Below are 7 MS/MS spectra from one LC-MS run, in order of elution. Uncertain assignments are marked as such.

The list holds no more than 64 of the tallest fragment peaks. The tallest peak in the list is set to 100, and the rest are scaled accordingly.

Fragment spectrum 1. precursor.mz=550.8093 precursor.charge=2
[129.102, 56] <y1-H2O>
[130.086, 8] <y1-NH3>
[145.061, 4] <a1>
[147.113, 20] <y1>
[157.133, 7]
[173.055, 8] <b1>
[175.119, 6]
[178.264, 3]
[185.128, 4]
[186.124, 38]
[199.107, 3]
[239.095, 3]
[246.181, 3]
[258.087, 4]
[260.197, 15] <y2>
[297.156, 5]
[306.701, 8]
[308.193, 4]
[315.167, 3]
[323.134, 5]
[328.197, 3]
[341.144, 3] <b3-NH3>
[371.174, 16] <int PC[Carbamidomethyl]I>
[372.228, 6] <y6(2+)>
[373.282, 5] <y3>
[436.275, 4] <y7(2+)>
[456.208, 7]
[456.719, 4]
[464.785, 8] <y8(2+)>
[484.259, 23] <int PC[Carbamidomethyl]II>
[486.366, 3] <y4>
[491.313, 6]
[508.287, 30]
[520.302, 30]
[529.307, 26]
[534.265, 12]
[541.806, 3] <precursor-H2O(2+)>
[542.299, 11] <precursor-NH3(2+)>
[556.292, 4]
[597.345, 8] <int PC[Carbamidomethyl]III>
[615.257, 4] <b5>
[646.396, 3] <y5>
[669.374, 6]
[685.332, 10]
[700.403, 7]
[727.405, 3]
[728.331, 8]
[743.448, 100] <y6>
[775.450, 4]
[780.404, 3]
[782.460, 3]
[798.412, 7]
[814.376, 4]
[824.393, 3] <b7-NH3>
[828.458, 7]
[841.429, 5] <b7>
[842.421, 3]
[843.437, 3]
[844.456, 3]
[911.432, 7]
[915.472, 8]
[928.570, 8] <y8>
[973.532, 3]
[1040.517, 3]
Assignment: [Carbamyl]-EGKPC[Carbamidomethyl]IIIK
Probability: 90%
Share of listed intensity explained: 51% | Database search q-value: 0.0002 | Organism: Mus musculus | Neutral mass: 1099.604 Da

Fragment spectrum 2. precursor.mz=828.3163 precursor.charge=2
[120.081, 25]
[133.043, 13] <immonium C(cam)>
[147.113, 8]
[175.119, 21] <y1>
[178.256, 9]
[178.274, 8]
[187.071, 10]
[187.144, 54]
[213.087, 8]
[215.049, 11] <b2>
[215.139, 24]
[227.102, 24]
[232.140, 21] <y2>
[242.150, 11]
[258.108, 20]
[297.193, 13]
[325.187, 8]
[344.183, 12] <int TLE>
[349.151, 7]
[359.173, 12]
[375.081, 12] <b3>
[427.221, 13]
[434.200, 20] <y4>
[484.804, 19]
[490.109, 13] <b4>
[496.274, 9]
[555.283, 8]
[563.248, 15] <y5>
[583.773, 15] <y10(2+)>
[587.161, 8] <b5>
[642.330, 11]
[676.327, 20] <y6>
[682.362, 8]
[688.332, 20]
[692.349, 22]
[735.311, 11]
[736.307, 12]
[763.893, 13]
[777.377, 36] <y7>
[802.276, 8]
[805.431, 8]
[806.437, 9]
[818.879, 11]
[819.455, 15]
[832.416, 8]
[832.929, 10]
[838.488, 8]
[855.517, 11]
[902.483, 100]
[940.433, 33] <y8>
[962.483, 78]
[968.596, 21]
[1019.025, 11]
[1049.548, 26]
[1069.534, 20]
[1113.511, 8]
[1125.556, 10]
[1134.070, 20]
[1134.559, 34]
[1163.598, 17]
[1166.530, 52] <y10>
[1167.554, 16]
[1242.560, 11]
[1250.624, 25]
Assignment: C[Pyro-carbamidomethyl]AC[Carbamidomethyl]DPEYTLESDGR
Probability: 75%
Neutral mass: 1654.618 Da

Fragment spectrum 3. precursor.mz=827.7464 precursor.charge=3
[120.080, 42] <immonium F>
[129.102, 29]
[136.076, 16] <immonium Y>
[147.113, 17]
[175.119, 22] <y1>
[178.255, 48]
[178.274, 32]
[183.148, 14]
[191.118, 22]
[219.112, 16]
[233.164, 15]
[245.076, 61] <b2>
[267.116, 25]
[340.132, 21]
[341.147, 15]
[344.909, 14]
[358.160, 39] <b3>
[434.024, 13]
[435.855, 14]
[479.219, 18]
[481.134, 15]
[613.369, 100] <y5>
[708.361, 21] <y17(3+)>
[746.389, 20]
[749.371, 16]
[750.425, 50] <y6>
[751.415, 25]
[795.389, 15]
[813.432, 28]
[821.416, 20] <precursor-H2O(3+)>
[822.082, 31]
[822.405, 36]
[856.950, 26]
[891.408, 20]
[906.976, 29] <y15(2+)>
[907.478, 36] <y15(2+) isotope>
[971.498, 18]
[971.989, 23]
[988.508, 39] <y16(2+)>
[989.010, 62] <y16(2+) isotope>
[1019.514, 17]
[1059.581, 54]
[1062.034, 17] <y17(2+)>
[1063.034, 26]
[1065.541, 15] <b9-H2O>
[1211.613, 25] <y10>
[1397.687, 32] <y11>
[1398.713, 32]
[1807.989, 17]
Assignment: EDIFYTSKVWC[Carbamidomethyl]TSLHPELVR isolated at M+1
Probability: 90%
Share of listed intensity explained: 46% | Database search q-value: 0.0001 | Organism: Mus musculus | Neutral mass: 2480.217 Da (M+1 peak)

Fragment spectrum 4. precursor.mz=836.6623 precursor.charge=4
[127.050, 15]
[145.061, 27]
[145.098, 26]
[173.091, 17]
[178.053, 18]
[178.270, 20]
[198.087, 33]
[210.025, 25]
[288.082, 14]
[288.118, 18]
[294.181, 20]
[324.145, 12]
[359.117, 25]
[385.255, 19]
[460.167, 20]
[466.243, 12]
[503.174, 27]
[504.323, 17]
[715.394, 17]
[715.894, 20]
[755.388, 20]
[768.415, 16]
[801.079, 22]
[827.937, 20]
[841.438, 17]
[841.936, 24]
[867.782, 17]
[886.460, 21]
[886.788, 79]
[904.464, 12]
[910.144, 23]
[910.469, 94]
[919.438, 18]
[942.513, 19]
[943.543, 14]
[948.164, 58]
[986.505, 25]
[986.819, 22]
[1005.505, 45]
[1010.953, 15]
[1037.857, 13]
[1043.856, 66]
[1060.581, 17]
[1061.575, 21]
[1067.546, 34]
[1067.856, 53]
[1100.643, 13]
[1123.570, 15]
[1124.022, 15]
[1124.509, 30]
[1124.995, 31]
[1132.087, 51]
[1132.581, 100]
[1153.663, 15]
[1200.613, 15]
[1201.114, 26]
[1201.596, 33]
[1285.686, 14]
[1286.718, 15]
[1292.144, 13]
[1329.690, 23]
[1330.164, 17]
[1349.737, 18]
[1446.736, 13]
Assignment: no peptide assigned
Neutral mass: 3342.620 Da

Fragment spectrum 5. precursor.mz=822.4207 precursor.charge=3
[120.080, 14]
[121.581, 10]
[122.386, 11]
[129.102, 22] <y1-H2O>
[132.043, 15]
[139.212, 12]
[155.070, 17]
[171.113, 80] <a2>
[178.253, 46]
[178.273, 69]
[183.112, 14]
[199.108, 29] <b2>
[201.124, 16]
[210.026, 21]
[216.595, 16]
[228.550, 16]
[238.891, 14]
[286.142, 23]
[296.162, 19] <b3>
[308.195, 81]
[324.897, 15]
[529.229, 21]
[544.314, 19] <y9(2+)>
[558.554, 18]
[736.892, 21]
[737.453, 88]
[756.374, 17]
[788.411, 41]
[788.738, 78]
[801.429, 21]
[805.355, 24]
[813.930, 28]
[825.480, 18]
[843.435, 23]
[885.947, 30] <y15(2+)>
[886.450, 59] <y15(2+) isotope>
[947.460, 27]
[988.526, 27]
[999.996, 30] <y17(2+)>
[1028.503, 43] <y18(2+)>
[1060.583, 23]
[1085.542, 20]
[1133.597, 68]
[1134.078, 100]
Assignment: TPPLGPMPNEDIDVSNLERLEK isolated at M+1
Probability: 90%
Share of listed intensity explained: 24% | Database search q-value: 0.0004 | Organism: Mus musculus | Neutral mass: 2464.240 Da (M+1 peak)

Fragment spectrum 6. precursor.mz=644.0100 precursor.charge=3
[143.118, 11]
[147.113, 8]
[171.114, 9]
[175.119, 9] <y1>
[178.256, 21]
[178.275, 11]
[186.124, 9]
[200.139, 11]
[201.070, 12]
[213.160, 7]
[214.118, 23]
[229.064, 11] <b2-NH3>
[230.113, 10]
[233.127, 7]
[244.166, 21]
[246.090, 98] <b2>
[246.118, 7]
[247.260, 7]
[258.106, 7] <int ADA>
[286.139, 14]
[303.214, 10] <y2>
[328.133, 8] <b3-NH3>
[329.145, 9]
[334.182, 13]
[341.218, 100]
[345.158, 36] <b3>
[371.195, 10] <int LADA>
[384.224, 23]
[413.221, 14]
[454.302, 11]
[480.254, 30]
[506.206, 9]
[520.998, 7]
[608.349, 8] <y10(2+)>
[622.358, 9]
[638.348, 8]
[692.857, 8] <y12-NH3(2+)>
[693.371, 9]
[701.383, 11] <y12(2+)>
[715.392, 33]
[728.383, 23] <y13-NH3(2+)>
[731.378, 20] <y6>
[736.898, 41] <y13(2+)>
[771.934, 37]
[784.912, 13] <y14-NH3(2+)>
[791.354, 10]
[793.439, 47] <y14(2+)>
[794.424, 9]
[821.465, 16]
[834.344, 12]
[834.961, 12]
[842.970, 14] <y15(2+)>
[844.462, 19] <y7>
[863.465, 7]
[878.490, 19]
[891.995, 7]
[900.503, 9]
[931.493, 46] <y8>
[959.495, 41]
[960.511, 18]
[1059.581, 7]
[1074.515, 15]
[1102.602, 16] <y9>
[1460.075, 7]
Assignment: MNVLADALK[Carbamyl]SINNAEKR
Probability: 85%
Share of listed intensity explained: 40% | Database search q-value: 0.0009 | Organism: Mus musculus | Neutral mass: 1929.008 Da

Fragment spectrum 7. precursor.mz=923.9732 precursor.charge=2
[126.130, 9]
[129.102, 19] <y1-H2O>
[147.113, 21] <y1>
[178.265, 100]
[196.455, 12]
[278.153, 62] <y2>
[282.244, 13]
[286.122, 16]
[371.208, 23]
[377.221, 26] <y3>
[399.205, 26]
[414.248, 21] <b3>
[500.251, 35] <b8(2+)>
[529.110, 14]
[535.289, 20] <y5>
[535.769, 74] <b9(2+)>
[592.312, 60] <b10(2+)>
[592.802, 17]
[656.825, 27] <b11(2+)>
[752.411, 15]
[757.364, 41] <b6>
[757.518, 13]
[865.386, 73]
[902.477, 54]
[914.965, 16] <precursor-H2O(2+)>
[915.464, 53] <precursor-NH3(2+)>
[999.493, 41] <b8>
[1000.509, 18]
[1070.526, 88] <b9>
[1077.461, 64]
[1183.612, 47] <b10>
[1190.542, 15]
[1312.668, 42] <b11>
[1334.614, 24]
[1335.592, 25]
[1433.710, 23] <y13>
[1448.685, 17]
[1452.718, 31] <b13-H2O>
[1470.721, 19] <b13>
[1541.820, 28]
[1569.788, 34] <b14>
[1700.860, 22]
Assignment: [Carbamyl]-TIRPMDIEAIEASVMK
Probability: 35%
Neutral mass: 1845.932 Da

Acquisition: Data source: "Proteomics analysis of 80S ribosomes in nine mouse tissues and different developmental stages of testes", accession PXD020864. The sample analysed here came from Mus musculus. Sample details: material: kidney; time: adult; extract: 80S ribosome (monosome) proteins. The proteins were cleaved with trypsin. The fragmentation method was HCD, and the measurements were made on Orbitrap Fusion Lumos.